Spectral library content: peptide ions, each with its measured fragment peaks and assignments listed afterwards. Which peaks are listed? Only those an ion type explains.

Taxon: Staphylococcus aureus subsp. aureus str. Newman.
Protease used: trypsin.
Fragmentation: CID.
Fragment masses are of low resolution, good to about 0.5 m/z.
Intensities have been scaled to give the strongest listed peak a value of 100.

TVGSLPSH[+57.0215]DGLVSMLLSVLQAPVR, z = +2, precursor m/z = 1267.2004
570.46: 10 y5
683.61: 33 y6
763.59: 14 y14^2
782.59: 15 y7
836.43: 7 b8
869.70: 40 y8
870.72: 10 y8 iso1
946.93: 19 y17^2
951.58: 37 b9
952.66: 8 b9 iso1
982.90: 24 y9
983.91: 10 y9 iso1
1008.55: 8 b10
1029.93: 12 y19-H2O^2
1038.72: 69 y19^2
1095.35: 35 y20^2
1095.98: 32 y10
1096.92: 18 y10 iso1
1121.79: 19 b11
1167.33: 34 y22^2
1202.97: 13 b12-H2O
1204.05: 9 b12-H2O iso1
1207.92: 9 y23-H2O^2
1220.79: 39 b12
1221.85: 15 b12 iso1
1227.15: 11 y11
1314.00: 100 y12
1315.05: 36 y12 iso1
1413.07: 49 y13
1414.16: 18 y13 iso1
1438.95: 17 b14
1508.25: 8 y14-H2O
1552.06: 13 b15
1583.27: 74 y15
1584.26: 72 y15 iso1
1665.11: 27 b16
1666.12: 12 b16 iso1
1698.33: 49 y16
1699.26: 38 y16 iso1
1833.23: 14 b18-H2O
1851.11: 9 b18
1852.07: 8 b18 iso1
1892.33: 11 y17
1893.37: 8 y17 iso1
How sure: 85%